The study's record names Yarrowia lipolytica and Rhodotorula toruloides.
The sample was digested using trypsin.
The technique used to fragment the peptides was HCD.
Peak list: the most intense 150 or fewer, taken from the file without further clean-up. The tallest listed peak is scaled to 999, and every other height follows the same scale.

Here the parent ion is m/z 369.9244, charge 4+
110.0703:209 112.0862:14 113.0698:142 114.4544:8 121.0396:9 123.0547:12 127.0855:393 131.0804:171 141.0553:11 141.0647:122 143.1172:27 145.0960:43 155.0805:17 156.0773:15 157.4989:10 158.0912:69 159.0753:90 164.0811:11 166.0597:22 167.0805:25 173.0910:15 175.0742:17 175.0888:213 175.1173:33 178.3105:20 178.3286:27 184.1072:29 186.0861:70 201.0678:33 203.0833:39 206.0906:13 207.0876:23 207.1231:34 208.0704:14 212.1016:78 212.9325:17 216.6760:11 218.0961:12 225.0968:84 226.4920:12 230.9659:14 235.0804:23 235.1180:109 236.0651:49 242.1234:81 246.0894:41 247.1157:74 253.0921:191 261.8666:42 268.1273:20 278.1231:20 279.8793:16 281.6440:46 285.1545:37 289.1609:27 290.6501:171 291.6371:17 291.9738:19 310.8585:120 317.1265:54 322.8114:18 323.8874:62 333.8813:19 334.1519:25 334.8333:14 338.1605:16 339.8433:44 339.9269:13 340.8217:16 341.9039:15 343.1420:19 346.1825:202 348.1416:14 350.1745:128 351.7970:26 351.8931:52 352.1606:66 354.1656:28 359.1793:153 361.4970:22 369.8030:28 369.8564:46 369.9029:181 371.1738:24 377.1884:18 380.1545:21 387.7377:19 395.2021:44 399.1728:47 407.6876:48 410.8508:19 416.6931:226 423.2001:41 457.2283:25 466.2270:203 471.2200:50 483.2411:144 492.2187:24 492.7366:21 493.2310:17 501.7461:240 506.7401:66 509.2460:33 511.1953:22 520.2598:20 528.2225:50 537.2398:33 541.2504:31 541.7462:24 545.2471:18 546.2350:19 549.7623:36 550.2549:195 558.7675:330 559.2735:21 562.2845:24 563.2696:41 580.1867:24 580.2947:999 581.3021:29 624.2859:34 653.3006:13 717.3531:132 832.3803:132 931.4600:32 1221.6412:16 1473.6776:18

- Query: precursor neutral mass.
  Applying (m/z − 1.00728) × 4 yields 1475.668 Da.

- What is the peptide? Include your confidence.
  GTAMNAVDHPHGGGR
How sure: 0.99

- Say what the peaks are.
  m/z 110.07: imm H
m/z 112.09: imm R-NH3
m/z 131.08: a(2)
m/z 141.06: b(2)-H2O
m/z 145.10: int TA-CO
m/z 155.08: int TA-H2O
m/z 158.09: y(1)-NH3
m/z 159.08: b(2)
m/z 173.09: int TA
m/z 175.09: int AM-CO
m/z 175.12: y(1)
m/z 186.09: int NA
m/z 203.08: int AM
m/z 207.12: int HP-CO
m/z 212.10: b(3)-H2O
m/z 218.10: int MN-CO
m/z 225.10: int DH-CO
m/z 235.12: int HP
m/z 242.12: y(5)^2
m/z 246.09: int MN
m/z 253.09: int DH
m/z 285.15: int NAV
m/z 289.16: y(3)
m/z 290.65: y(6)^2
m/z 317.13: int AMN
m/z 334.83: y(10)^3
m/z 343.14: b(4)-H2O
m/z 346.18: y(4)
m/z 352.16: int VDH
m/z 359.18: y(7)^2
m/z 407.69: y(8)-H2O^2
m/z 416.69: y(8)^2
m/z 423.20: int AVDH
m/z 466.23: y(9)^2
m/z 483.24: y(5)
m/z 492.74: y(10)-H2O^2
m/z 493.23: y(10)-NH3^2
m/z 501.75: y(10)^2
m/z 528.22: b(6)-H2O
m/z 546.24: b(6)
m/z 549.76: y(11)-H2O^2
m/z 550.25: y(11)-NH3^2
m/z 558.77: y(11)^2
m/z 559.27: y(11)^2 iso1
m/z 563.27: y(6)-NH3
m/z 580.29: y(6)
m/z 581.30: y(6) iso1
m/z 624.29: y(12)^2
m/z 717.35: y(7)
m/z 832.38: y(8)

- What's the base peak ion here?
  Assignment for m/z 580.2947: y(6), i.e. the last 6 residues (PHGGGR), charge 1+.

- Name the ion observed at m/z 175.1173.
  It is y(1) at m/z 175.1173: the last residue (R), charge 1+.

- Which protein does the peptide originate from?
  Large ribosomal subunit protein uL2m (FGENESH: predicted gene_8.105, A0A0K3CFA8, Rhodotorula toruloides), residues 343 to 357.

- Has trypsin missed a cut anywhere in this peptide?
  Count: 0.